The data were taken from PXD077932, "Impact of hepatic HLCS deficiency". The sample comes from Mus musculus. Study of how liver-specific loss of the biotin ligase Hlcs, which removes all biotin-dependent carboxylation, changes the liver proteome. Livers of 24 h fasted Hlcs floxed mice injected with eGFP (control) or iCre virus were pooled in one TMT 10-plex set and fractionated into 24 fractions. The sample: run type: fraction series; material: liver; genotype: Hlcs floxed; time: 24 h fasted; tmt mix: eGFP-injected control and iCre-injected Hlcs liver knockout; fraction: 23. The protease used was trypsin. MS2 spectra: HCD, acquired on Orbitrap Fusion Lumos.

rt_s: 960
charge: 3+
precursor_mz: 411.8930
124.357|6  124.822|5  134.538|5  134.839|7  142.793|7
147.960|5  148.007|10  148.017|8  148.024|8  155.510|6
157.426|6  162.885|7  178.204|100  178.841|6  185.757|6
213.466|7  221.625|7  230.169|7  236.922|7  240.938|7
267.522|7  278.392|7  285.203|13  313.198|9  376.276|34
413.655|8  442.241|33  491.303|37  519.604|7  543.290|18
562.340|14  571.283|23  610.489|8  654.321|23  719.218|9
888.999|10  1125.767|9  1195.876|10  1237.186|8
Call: RGVEETADK[TMT6plex]
Match probability: 99%
Formula: C48[13C]4H89N14[15N]O19
Theoretical neutral mass: 1232.6564 Da
Share of listed intensity explained: 42%
Bonds covered: 6 of 8
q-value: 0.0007
Observed mass: 1232.657 Da
Residues whose order the peaks leave open: R1-V3
Ions assigned: {"b4^2+": 221.625, "tag ion": 230.169, "a3": 285.203, "b3": 313.198, "y1": 376.276, "b4": 442.241, "y2": 491.303, "a5": 543.290, "y3": 562.340, "b5": 571.283, "b6-18": 654.321}